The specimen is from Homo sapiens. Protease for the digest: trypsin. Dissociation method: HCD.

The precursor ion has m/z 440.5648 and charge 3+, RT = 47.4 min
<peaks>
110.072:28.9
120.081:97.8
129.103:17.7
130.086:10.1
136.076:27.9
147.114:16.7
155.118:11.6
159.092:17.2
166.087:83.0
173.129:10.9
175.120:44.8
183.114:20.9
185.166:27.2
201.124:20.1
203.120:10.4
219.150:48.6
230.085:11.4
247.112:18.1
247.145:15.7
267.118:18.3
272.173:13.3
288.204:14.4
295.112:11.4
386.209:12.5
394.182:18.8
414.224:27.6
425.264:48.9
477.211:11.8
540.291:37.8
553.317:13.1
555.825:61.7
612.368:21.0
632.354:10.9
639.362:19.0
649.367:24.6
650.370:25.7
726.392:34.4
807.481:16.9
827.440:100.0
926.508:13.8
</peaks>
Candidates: {"VM[Oxidation]FVTSVDHLR": "confident"}
Chemical formula: C58H94N16O17S
Precursor error: +1.7 ppm
Matched intensity: 59%
Matched peaks: 175.120 -> y1; 288.204 -> y2; 425.264 -> y3; 540.291 -> y4; 639.362 -> y5; 726.392 -> y6; 827.440 -> y7; 414.224 -> y7++; 926.508 -> y8; 247.112 -> b2; 394.182 -> b3; 183.114 -> b2-CH4SO; 173.129 -> internal-VT-CO; 201.124 -> internal-VT; 219.150 -> internal-FV-CO; 247.145 -> internal-FV; 267.118 -> internal-M[Oxidation]F-CO; 295.112 -> internal-M[Oxidation]F; 110.072 -> immonium H; 120.081 -> immonium F